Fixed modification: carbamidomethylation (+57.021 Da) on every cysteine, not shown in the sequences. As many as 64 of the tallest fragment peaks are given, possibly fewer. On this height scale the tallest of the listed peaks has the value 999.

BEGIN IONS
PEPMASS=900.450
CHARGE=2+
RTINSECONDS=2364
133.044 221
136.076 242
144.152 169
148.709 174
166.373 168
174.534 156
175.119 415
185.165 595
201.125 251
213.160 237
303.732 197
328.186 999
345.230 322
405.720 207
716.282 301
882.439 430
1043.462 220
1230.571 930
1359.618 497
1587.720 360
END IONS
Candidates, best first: {"IVDLEGDNEEQNVGIR": "high, 90%"}
Formula: C74H122N22O30
Matched intensity: 61%
Backbone bonds with an ion: 6 of 15
Measured neutral mass: 1798.885 Da
Residues the ladder does not order: I1-V2, G6-V13, G14-I15
Assigned peaks: 175.119 (y1), 185.165 (a2), 213.160 (b2), 328.186 (b3), 345.230 (y3), 1230.571 (y11), 1359.618 (y12), 1587.720 (y14)

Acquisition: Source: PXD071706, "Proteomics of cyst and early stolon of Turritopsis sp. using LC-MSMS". Recorded for this sample: organism: Turritopsis sp; material: early stolon; treatment: mechanical injury. Digest: trypsin. Instrument used: LTQ Orbitrap. Fragmentation used: HCD.